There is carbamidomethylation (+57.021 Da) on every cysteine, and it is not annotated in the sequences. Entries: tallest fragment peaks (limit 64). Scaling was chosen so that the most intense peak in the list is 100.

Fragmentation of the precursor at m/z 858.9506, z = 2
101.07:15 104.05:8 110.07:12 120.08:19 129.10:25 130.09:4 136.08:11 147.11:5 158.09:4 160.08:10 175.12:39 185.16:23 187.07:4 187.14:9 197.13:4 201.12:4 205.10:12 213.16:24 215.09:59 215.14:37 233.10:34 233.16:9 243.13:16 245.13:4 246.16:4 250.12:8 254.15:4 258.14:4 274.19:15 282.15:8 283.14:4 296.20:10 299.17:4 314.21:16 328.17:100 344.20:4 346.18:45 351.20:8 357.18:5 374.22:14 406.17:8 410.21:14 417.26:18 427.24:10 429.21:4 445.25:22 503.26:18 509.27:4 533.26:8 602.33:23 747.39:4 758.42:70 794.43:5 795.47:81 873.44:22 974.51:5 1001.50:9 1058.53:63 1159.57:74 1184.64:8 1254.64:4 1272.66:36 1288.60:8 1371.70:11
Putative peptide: MTIVLTGQDGVVEQAR
Confidence: 0.99
Chemical formula: C72H125N21O25S
Monoisotopic mass: 1715.8876 Da
Precursor mass error: -0.6 ppm
Explained intensity: 70%
Bond coverage: 13 of 15
Source protein: Acetolactate synthase small subunit (ilv-4, Q1K5I3)
Location: 137-152
Species: Neurospora crassa
Observed mass: 1715.887 Da
Order taken from the database: M1-T2, G10-V11
Peak identities: 101.07: imm Q | 104.05: imm M | 158.09: y1-NH3+ | 175.12: y1+ | 185.16: IV-CO internal | 187.14: TI-CO internal | 197.13: TI-H2O internal | 205.10: a2+ | 213.16: IV internal | 215.09: b2-H2O+ | 215.14: TI internal | 233.10: b2+ | 246.16: y2+ | 296.20: TIV-H2O internal | 314.21: TIV internal | 328.17: b3-H2O+ | 346.18: b3+ | 374.22: y3+ | 417.26: a4+ | 427.24: b4-H2O+ | 445.25: b4+ | 503.26: y4+ | 602.33: y5+ | 758.42: y7+ | 873.44: y8+ | 1001.50: y9+ | 1058.53: y10+ | 1159.57: y11+ | 1254.64: y12-H2O+ | 1272.66: y12+

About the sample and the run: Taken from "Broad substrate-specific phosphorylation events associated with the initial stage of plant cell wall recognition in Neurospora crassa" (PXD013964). The sample derives from Neurospora crassa. The digesting enzyme was trypsin. Measurements were performed with Q Exactive as the instrument.